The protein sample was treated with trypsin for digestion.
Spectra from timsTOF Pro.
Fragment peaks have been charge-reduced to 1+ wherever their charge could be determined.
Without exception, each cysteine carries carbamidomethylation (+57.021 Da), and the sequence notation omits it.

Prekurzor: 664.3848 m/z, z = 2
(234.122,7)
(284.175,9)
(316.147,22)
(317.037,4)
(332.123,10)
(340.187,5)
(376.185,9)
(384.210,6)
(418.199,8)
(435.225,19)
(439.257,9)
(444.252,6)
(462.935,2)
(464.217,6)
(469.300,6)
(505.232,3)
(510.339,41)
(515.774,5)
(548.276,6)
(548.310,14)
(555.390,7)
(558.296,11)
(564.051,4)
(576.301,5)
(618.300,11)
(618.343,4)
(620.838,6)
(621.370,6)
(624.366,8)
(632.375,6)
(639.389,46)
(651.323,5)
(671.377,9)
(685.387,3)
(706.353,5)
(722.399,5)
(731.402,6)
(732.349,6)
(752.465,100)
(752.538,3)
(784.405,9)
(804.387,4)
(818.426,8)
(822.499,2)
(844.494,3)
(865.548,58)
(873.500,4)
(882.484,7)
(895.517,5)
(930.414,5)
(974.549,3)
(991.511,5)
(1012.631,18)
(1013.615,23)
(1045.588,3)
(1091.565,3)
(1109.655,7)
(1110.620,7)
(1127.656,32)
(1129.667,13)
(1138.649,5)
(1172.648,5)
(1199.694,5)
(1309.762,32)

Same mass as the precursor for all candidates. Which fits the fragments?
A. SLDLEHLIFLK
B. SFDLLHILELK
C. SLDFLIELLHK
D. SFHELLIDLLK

It's C: SLDFLIELLHK. Counting the matched b and y ions gives 3 for A, 3 for B, 10 for C and 0 for D.

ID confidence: 0.99
Fragment ions:
284.175: y2
316.147: b3
376.185: int LDF
469.300: int LIEL
510.339: y4
548.310: a5
558.296: b5-H2O
576.301: b5
621.370: y5-H2O
639.389: y5
671.377: b6-H2O
752.465: y6
818.426: b7
865.548: y7
1012.631: y8
1109.655: y9-H2O
1110.620: y9-NH3
1127.656: y9